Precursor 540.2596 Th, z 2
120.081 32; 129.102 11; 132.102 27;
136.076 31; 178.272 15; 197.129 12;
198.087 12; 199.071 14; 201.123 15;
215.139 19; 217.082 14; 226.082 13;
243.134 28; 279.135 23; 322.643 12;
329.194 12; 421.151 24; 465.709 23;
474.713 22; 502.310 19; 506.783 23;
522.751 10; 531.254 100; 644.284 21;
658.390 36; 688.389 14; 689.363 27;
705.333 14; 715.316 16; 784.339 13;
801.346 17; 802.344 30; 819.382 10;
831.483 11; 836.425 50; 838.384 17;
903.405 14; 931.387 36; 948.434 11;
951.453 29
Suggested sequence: QDFNRASEL, 99%
PTMs: none; Chemical formula: C45H70N14O17; Mass error: +0.3 ppm; Matched intensity: 59%; Cleavages seen: 5 of 8; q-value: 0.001; Protein: Condensin complex subunit 3 (NCAPG, Q9BPX3); Location: 513-521; Protein's organism: Homo sapiens; Measured neutral mass: 1078.505 Da
Peak labels: [(120.081, "immonium F"), (132.102, "y1"), (199.071, "SE-H2O internal"), (217.082, "SE internal"), (226.082, "b2-H2O"), (243.134, "y2-H2O"), (322.643, "b5-NH3 2+"), (465.709, "b8-H2O 2+"), (474.713, "b8 2+"), (531.254, "precursor-H2O 2+"), (644.284, "b5-NH3"), (689.363, "y6"), (715.316, "b6-NH3"), (802.344, "b7-NH3"), (819.382, "b7"), (836.425, "y7"), (931.387, "b8-NH3"), (948.434, "b8"), (951.453, "y8")]

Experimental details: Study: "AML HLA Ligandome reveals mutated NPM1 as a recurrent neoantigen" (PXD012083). Sample organism: Homo sapiens. Recorded for this sample: clinical group: acute myeloid leukemia; extract: HLA-bound peptides (immunoprecipitation). Proteolytic digestion was not part of the sample preparation. Fragmentation by HCD.